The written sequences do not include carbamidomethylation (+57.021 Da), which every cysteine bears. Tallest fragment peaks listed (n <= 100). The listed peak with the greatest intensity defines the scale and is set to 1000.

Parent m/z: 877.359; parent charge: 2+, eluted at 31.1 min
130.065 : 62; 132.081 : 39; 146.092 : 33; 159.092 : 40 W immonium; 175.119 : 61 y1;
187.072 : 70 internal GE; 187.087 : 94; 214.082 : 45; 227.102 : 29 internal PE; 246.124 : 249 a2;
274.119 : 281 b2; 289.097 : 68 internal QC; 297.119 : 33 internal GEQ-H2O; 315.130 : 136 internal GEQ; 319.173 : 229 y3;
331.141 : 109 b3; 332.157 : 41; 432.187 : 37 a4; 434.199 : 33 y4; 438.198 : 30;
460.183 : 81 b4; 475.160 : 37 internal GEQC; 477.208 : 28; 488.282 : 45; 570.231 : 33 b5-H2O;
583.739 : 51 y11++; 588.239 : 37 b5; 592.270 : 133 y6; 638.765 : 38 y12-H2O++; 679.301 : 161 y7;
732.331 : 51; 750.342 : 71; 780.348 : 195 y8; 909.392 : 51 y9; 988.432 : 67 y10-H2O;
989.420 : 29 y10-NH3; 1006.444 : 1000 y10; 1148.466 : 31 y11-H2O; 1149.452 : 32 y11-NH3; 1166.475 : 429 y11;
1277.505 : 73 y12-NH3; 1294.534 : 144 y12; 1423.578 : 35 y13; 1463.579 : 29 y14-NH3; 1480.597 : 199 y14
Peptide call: SWGEQCPETSGTDSGR
Posterior probability: 99%
Mods: only the fixed ones
Molecular formula: C69H104N22O30S
Calculated mass: 1752.7009 Da
Bond coverage: 12 of 15
Source protein: Inositol-trisphosphate 3-kinase B (ITPKB, P27987)
Protein's organism: Homo sapiens

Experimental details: Sample species: Homo sapiens. Digestion: trypsin. The spectra were recorded with HCD fragmentation.